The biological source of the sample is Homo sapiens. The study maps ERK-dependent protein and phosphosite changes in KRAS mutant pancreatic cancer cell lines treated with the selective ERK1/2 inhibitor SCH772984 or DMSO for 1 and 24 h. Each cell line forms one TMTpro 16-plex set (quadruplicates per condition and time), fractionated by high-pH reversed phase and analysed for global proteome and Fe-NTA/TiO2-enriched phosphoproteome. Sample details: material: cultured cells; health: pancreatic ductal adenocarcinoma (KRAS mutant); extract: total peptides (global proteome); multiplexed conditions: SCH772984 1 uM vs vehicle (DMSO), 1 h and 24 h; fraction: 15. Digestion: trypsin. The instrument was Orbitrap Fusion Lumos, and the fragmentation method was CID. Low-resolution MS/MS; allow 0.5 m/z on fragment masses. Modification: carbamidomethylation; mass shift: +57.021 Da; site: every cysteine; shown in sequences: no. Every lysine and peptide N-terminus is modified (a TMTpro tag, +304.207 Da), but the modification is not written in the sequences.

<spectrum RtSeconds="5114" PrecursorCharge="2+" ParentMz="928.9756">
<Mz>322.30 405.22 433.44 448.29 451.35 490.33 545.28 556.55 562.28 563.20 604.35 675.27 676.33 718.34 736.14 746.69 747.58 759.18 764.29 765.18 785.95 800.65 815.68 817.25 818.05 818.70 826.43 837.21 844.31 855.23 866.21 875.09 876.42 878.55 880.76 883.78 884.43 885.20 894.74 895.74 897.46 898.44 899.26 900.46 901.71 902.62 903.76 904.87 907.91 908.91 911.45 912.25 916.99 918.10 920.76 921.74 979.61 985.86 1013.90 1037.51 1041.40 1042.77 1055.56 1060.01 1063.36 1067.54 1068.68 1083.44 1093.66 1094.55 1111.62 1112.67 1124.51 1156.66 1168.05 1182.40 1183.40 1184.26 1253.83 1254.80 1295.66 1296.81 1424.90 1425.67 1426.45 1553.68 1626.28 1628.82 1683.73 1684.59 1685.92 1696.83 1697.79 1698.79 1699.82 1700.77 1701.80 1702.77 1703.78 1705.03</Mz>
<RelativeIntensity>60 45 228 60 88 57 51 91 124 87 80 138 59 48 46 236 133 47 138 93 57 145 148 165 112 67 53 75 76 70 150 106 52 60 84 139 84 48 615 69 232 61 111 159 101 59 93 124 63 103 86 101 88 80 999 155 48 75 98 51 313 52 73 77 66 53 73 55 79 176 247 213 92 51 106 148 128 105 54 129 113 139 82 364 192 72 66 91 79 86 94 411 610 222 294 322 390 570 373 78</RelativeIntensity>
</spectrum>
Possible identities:
1) QGNCYLAALNCLR (almost certain, 99%)
Share of listed intensity explained: 15% | Backbone bonds with an ion: 9 of 12 | Protein's organism: Homo sapiens | Neutral mass: 1855.937 Da | Order not fixed by the main ion series: Y5-L6, C11-R13
Annotation: 405.22 a1, 433.44 b1, 448.29 y3, 490.33 b2, 545.28 y4-NH3, 562.28 y4, 604.35 b3, 675.27 y5, 676.33 y5 isotope, 764.29 b4, 817.25 y7, 818.05 y7 isotope, 1094.55 b7-NH3, 1111.62 b7, 1112.67 b7 isotope, 1253.83 y10, 1295.66 b9, 1424.90 y12